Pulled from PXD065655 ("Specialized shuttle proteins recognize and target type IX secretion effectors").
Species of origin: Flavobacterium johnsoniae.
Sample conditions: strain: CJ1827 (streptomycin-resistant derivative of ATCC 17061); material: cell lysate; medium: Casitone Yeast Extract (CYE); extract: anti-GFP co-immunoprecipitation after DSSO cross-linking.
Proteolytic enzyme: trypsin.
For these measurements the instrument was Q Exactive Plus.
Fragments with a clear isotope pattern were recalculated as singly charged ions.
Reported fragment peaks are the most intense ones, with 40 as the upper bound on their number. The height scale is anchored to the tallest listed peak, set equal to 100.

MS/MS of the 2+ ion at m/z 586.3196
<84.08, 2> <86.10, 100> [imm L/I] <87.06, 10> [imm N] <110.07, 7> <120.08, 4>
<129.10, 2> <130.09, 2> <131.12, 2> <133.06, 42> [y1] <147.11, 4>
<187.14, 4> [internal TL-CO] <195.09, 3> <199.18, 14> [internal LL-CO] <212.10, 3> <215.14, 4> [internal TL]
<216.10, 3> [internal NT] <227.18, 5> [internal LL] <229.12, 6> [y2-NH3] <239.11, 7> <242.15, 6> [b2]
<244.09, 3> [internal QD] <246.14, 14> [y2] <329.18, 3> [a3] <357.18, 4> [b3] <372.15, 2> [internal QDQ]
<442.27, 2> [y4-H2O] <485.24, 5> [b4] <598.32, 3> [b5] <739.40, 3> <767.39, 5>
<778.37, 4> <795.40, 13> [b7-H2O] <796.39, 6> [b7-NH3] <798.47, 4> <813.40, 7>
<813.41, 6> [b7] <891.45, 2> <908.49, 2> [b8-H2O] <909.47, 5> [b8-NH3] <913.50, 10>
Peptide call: LQDQLNTLLN (confident)
Modified residues: none | Molecular formula: C50H86N14O18 | Calculated mass: 1170.6245 Da | Matched intensity: 79% | Cleavages seen: 7 of 9 | Source protein: Thiol-disulfide isomerase or thioredoxin (SAMN05444388_101701, A0A1M5H5D7) | Protein positions: 322-331 | Precursor neutral mass: 1170.625 Da